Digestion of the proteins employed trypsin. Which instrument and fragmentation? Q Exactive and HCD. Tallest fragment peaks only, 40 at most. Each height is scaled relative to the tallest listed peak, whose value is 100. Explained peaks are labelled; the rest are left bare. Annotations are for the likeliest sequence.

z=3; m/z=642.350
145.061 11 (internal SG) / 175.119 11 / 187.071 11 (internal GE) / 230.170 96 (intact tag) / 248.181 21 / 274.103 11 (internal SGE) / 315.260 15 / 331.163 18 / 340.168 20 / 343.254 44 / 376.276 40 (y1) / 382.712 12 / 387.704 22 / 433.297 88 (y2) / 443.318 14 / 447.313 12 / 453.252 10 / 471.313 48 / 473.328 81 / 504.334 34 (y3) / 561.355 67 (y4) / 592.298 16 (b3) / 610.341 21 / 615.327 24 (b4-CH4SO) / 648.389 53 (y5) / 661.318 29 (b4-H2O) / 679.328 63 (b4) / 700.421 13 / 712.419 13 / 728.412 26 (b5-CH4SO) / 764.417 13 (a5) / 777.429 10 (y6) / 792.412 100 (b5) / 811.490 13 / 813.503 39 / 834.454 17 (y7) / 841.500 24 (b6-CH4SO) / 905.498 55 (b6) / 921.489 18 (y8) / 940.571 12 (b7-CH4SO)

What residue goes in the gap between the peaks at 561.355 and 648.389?
It works out to 87.034, which fits serine (S) (residue mass 87.032).

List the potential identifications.
[+229.1629]-M[+15.9949]SQSIIVSGESGAGK[+229.1629]
Probability correct: 99%

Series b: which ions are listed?
b3, b4, b5 and b6.

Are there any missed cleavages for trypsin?
Zero.